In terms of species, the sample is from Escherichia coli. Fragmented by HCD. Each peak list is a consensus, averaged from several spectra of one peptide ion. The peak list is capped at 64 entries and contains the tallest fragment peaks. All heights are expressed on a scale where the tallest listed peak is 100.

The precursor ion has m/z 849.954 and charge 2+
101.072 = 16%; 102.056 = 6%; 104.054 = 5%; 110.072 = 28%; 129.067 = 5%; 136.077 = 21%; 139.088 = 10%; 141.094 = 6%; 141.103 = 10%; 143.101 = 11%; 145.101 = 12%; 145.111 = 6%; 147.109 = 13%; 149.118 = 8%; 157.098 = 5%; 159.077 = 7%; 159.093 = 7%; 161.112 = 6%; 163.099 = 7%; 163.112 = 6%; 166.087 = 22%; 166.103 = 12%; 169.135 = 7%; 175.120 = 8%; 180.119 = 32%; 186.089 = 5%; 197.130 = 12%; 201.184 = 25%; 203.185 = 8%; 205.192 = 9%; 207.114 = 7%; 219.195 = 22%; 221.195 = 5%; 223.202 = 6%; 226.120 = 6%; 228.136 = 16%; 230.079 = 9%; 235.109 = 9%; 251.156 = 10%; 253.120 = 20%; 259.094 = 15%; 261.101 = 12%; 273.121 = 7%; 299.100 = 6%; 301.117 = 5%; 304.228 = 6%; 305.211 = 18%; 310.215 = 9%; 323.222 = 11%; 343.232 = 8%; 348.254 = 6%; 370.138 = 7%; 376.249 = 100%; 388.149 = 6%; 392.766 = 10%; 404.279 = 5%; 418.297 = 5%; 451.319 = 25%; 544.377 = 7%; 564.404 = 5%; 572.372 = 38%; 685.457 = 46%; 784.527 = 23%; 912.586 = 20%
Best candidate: [iTRAQ8plex]-APVIVQFSN[Deamidated]GGASF
Estimated probability: 99%
Alternative assignments: none in contention
Modifications: an iTRAQ 8-plex tag on the N-terminus and deamidation on N9
Molecular formula: C71[13C]7H119N18[15N]O23
Theoretical neutral mass: 1697.8931 Da
Intensity explained: 43%
Bond coverage: 7 of 13
Source protein: Fructose-bisphosphate aldolase class 2 (fbaA, P0AB71)
Organism: Escherichia coli
Stretches of unproven order: P2-V3, F7-A12
Annotation: 166.087 (y1) | 253.120 (y2) | 376.249 (b1) | 572.372 (b3) | 685.457 (b4) | 784.527 (b5) | 912.586 (b6) | 235.109 (y2-H2O) | 348.254 (a1) | 544.377 (a3) | 186.089 (int. GGA) | 230.079 (int. N[Deamidated]GG) | 273.121 (int. GGAS) | 301.117 (int. N[Deamidated]GGA) | 310.215 (int. PVI) | 101.072 (Imm-Q) | 305.211 (tag ion)